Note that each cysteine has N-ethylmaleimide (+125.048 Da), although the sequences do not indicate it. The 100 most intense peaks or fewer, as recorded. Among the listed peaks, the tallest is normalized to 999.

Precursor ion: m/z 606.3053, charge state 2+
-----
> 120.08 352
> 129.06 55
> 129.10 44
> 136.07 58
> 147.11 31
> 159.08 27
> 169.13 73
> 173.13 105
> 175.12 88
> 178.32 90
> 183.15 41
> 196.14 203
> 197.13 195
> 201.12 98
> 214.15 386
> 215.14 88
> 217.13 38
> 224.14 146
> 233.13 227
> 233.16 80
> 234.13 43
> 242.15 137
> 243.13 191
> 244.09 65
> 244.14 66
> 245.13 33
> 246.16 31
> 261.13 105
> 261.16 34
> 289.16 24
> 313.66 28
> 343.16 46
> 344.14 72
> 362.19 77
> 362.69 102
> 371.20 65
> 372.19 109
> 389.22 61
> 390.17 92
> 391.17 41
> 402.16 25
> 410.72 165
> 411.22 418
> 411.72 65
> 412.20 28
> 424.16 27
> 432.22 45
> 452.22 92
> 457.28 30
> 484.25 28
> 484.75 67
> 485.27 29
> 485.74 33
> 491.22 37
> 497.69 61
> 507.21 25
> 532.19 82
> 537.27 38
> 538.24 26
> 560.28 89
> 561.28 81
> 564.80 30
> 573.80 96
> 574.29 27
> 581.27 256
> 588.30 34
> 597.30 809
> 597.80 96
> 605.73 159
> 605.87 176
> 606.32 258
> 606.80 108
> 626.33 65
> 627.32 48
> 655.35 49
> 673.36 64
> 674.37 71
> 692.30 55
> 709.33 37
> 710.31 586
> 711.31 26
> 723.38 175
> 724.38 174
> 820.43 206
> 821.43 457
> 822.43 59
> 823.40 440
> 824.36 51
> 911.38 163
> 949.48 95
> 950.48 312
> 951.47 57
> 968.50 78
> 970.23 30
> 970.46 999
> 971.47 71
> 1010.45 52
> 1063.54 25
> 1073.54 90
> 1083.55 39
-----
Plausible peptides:
1. QIFLEENYR (99%)
Calculated mass: 1210.5982 Da; Explained intensity: 45%; Neutral mass: 1210.596 Da; Order taken from the database: N7-Y8
Explained peaks: 120.08 imm. F, 136.07 imm. Y, 175.12 y1, 214.15 a2, 215.14 int LE-CO, 224.14 b2-H2O, 242.15 b2, 243.13 int LE, 244.09 int EN, 244.14 int LE iso1, 371.20 b3-H2O, 372.19 b3-NH3, 389.22 b3, 412.20 y6++, 452.22 y3, 485.27 b4-NH3, 485.74 y7++, 581.27 y4, 597.30 parent-H2O++, 597.80 parent-H2O++ iso1, 692.30 y5-H2O, 710.31 y5, 711.31 y5 iso1, 823.40 y6, 970.46 y7, 971.47 y7 iso1, 1083.55 y8
Probably co-isolated: M(ox)LEFLQQER [z=2] - 261.13 b2, 390.17 b3, 432.22 y3, 560.28 y4, 673.36 y5, 820.43 y6, 949.48 y7

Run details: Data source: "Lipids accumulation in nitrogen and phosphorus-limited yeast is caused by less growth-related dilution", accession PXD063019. Species in the dataset: Yarrowia lipolytica and Rhodotorula toruloides. enzyme=trypsin. Fragmentation by HCD.